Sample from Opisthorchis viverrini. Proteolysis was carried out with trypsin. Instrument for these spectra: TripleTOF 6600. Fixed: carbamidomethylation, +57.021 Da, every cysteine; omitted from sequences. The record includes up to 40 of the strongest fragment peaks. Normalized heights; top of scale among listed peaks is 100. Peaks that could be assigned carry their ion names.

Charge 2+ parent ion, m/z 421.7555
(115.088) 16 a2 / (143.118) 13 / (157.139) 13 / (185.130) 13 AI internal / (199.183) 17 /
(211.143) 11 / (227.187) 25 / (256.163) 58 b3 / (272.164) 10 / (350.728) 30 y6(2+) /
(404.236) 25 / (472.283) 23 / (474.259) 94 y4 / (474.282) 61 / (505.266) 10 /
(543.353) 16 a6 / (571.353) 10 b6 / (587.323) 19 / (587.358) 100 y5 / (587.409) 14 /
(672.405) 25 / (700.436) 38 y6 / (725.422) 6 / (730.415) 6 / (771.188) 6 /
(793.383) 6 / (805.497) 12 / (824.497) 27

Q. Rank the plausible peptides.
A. AAIITTPR
Posterior probability: 85%
Close rivals: nothing close

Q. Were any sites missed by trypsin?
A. None were missed.

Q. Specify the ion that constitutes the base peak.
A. m/z 587.358 is identified as y5, representing the last 5 residues (ITTPR), charge 1+.

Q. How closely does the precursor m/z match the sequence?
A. Calculation gives m/z 421.7584, hence an error of -6.8 ppm.

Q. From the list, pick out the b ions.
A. b3 and b6.